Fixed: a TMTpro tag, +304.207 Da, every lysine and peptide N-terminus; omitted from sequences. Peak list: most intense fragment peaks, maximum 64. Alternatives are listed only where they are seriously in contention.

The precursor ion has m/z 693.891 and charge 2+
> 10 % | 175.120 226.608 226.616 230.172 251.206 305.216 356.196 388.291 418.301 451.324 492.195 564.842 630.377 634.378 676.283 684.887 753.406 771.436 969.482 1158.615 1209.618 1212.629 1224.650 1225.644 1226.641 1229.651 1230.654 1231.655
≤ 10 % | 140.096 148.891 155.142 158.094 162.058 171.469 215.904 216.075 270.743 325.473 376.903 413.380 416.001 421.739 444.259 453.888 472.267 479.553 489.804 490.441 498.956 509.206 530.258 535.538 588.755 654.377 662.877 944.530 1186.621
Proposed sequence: LSEHATAPTR - 98%
Mods: only the fixed ones; Molecular formula: C53[13C]7H100N16[15N]2O19; Backbone bonds with an ion: 6 of 9; Protein: Deoxyuridine 5'-triphosphate nucleotidohydrolase (Dut, Q9CQ43); Residues: 29-38; Taxon: Mus musculus; Neutral mass: 1385.767 Da; Residues whose order the peaks leave open: S2-E3, A7-T9
Marked peaks: 158.094 [y1-NH3] | 175.120 [y1] | 305.216 [whole tag] | 356.196 [y3-NH3] | 418.301 [b1] | 421.739 [b5^2+] | 444.259 [y4] | 472.267 [b6^2+] | 634.378 [b3] | 684.887 [parent-H2O^2+] | 753.406 [y7] | 771.436 [b4] | 969.482 [y9]

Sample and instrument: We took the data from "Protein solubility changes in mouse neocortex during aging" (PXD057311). Sample: Mus musculus. Recorded for this sample: run type: fraction series; material: neocortex; fraction: basic pH fraction 54. The proteins underwent trypsin digestion. The fragmentation method was HCD, and the measurements were made on Orbitrap Exploris 480.